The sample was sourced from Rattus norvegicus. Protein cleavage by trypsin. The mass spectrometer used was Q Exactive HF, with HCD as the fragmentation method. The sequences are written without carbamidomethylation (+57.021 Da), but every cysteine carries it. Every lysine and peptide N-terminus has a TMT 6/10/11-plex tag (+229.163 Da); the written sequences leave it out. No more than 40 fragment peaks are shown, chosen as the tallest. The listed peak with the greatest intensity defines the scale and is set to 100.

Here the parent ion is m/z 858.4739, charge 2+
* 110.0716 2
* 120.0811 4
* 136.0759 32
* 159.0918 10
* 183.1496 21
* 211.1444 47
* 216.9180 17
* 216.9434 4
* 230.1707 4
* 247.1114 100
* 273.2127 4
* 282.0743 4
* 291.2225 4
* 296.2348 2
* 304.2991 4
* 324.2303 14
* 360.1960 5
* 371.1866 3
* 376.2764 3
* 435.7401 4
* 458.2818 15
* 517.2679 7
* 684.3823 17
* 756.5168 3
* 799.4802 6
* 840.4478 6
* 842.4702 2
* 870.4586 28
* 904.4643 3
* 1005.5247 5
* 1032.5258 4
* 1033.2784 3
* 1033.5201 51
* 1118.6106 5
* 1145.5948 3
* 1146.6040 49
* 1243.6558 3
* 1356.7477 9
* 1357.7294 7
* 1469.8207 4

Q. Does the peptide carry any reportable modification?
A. Modifications to report: none.

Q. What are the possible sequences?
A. VEPEWYIPIIPM
Reliability: confident
Alternatives: -

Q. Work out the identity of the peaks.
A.
247.1114 → y2
1033.5201 → b6
1146.6040 → b7
211.1444 → int. IP
136.0759 → imm(Y)
870.4586 → b5
183.1496 → int. IP-CO
684.3823 → b4
458.2818 → b2
324.2303 → int. IPI
159.0918 → imm(W)
1356.7477 → b9
1005.5247 → a6
360.1960 → y3
1118.6106 → a7
1469.8207 → b10
230.1707 → whole tag
1243.6558 → b8

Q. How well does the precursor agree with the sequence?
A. The expected m/z is 858.4676, making the error +7.3 ppm.

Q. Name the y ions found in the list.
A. y2 and y3.

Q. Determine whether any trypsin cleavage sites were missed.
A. Zero missed sites.

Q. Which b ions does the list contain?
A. b2, b4, b5, b6, b7, b8, b9 and b10.